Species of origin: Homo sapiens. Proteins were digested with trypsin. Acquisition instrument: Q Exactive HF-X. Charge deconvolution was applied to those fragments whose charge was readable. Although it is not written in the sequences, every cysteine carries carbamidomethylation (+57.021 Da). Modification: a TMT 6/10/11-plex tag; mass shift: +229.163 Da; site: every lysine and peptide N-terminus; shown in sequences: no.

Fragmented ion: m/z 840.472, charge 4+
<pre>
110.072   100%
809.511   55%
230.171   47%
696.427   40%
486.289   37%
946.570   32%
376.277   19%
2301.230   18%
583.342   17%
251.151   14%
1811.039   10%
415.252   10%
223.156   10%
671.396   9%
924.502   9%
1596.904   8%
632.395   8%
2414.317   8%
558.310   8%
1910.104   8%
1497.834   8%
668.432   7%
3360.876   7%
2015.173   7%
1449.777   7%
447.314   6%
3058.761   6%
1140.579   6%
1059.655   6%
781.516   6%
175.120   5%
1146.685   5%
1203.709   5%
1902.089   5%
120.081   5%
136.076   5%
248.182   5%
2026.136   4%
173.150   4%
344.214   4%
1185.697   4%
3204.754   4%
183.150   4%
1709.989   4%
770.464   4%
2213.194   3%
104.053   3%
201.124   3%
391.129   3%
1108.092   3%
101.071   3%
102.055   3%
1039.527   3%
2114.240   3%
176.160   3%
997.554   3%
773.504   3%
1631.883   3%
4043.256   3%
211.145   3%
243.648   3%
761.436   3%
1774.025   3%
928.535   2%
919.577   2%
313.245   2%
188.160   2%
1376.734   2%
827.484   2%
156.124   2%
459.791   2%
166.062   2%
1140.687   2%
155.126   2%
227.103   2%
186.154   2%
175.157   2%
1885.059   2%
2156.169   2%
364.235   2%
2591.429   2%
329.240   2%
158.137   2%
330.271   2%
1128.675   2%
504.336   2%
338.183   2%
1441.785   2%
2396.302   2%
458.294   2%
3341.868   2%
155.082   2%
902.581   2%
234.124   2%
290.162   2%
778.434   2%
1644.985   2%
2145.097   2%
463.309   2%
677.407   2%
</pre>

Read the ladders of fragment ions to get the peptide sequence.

The precursor ion at m/z 840.472 carries charge 4+, so its neutral mass is 3357.859 Da.

y ions: C-terminus first, starting mass water plus a proton (19.018):
y1 376.277: +357.259 = K(+229.16)
y2 447.314: +71.037 = A
y4 632.395: +185.081 = a gap consistent with A + N, or G + Q
y5 761.436: +129.041 = E
y6 924.502: +163.066 = Y
y7 1039.527: +115.025 = D
y8 1140.579: +101.052 = T
y9 1497.834: +357.255 = K(+229.16)
y10 1596.904: +99.070 = V
y11 1709.989: +113.085 = L/I
y12 1811.039: +101.050 = T
y13 1910.104: +99.065 = V
y15 2156.169: +246.065 = a gap consistent with D + M
y16 2213.194: +57.025 = G
Interval from the last y ion to the full peptide (MH+): 1145.67 = an unresolved gap

b-ion series, N-terminus onward, starting at 1.007 (a proton):
b1 344.214: +343.207 = N with the terminal +229.16
b2 415.252: +71.038 = A
b3 486.289: +71.037 = A
b4 583.342: +97.053 = P
b5 696.427: +113.085 = L/I
b6 809.511: +113.084 = L/I
b7 946.570: +137.059 = H
b8 1059.655: +113.085 = L/I
b9 1146.685: +87.030 = S
b10 1203.709: +57.024 = G
b12 1449.777: +246.068 = a gap consistent with D + M

So far the sequence reads NAAPLLHLSG<gap 246.068>VTLVKTDYE<gap 185.081>AK, with masses in place of the unread parts. I and L are not distinguished.

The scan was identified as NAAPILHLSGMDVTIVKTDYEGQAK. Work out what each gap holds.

The gap of 246.068 is MD, calculated 246.067.
The gap of 185.081 is GQ, calculated 185.080.
Total: 3357.857 Da calculated, 3357.859 Da from the precursor.

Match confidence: near certain
Peak labels: 101.071 [immonium Q]; 102.055 [immonium E]; 104.053 [immonium M]; 110.072 [immonium H]; 136.076 [immonium Y]; 183.150 [internal PI-CO]; 201.124 [internal LS]; 211.145 [internal PI]; 223.156 [internal LH-CO]; 230.171 [cleaved tag]; 251.151 [internal LH]; 338.183 [internal HLS]; 344.214 [b1]; 364.235 [internal ILH]; 376.277 [y1]; 391.129 [internal SGMD]; 415.252 [b2]; 447.314 [y2]; 458.294 [a3]; 486.289 [b3]; 583.342 [b4]; 632.395 [y4]; 668.432 [a5]; 696.427 [b5]; 761.436 [y5]; 781.516 [a6]; 809.511 [b6]; 924.502 [y6]; 946.570 [b7]; 1039.527 [y7]; 1059.655 [b8]; 1128.675 [b9-H2O]; 1140.579 [y8]; 1146.685 [b9]; 1185.697 [b10-H2O]; 1203.709 [b10]; 1449.777 [b12]; 1497.834 [y9]; 1596.904 [y10]; 1631.883 [b14-H2O]; 1709.989 [y11]; 1811.039 [y12]; 1910.104 [y13]; 2156.169 [y15]; 2213.194 [y16]; 2396.302 [y18-NH3]